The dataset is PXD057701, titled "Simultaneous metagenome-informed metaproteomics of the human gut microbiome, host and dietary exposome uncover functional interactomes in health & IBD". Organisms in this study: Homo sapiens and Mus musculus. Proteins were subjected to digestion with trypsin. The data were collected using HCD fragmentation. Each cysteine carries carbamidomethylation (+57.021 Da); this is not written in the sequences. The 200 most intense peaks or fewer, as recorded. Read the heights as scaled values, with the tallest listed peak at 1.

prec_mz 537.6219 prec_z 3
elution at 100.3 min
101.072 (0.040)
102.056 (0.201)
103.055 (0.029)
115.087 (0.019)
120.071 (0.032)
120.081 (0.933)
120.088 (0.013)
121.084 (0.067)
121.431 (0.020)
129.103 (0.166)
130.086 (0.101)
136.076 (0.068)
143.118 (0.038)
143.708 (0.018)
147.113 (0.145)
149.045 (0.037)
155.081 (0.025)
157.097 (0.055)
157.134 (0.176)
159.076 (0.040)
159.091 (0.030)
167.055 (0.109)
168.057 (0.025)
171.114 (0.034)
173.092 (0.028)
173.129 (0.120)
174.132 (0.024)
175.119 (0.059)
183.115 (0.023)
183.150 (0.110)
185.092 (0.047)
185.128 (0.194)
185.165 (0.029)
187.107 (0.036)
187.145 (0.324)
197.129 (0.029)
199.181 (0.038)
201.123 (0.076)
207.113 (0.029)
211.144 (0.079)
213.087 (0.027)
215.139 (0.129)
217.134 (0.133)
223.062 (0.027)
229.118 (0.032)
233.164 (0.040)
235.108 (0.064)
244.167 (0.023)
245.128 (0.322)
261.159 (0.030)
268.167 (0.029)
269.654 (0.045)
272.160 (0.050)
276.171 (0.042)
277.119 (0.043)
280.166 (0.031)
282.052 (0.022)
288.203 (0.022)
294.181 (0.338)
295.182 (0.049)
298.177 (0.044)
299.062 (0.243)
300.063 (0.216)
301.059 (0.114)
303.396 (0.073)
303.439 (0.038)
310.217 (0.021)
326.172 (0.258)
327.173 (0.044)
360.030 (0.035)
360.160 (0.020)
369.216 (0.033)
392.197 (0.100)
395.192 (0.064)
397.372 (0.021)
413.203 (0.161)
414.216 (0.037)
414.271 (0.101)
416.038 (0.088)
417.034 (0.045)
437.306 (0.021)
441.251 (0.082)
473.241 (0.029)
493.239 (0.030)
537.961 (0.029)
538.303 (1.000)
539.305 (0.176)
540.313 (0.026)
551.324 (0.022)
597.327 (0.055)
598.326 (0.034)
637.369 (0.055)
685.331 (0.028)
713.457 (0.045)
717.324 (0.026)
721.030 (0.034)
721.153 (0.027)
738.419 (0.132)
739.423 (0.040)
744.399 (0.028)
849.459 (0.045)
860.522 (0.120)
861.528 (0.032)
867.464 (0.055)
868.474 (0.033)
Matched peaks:
- y1 +K, 147.11
- y2 +F, 294.18
- y3 +F, 441.25
- y4^2+ +P, 269.65
- y5 +V, 637.37
- y6 +T, 738.42
- y7 +E, 867.46
- b2 +LA, 185.13
- b3 +S, 272.16
- b4 +P, 369.22
- b6 +LD, 597.33
- b7 +F, 744.40
- y1-H2O, 129.10
- y1-NH3, 130.09
- y2-H2O, 276.17
- y7-H2O, 849.46
- a2, 157.13
- a3, 244.17
- int(SPL-H2O), 280.17
- int(SPL), 298.18
- int(PLD), 326.17
- int(PFF), 392.20
- int(SPLD), 413.20
- int(PLDF), 473.24
- imm. E, 102.06
- imm. F, 120.08
- imm. F isotope, 121.08
- y2 isotope, 295.18
- int(PLD) isotope, 327.17
- b6 isotope, 598.33
- y6 isotope, 739.42
- y7 isotope, 868.47
Leading candidate: LASPLDFETVPFFK
ID confidence: 99%
Other possibilities: none
Mods: none; Elemental formula: C79H115N15O21; Theoretical neutral mass: 1609.8392 Da; Precursor mass error: +2.9 ppm; Cleavages seen: 11 of 13; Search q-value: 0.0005; Observed mass: 1609.844 Da; Stretches of unproven order: L1-A2, L5-D6